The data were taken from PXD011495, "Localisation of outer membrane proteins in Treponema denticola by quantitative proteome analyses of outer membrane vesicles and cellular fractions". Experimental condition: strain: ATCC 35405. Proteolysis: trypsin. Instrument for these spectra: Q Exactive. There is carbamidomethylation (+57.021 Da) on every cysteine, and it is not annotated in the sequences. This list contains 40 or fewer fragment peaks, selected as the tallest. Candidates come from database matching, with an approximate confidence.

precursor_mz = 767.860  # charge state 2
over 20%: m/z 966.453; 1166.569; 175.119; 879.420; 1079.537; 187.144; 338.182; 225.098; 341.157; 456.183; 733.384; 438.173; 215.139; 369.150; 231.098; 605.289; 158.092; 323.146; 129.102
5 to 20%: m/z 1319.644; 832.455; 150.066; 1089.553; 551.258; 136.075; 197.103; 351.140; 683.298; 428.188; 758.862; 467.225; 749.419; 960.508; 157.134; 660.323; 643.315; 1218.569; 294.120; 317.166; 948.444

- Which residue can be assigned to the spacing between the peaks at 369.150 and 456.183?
  Between the peaks lies a gap of 87.033, matching serine (S), for which the residue mass is 87.032.

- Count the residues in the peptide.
  14 amino acid residues.

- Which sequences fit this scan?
  GSSHSISPVSEEYR
Estimated confidence: firm

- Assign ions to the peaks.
  136.075 is immonium Y, 158.092 is y1-NH3, 175.119 is y1, 197.103 is internal SH-CO, 225.098 is internal SH, 338.182 is y2, 341.157 is a4, 351.140 is b4-H2O, 369.150 is b4, 428.188 is a5, 438.173 is b5-H2O, 456.183 is b5, 467.225 is y3, 551.258 is b6-H2O, 643.315 is y11-H2O 2+, 683.298 is y5, 758.862 is p-H2O 2+, 879.420 is y7, 948.444 is y8-H2O, 966.453 is y8, 1079.537 is y9, 1166.569 is y10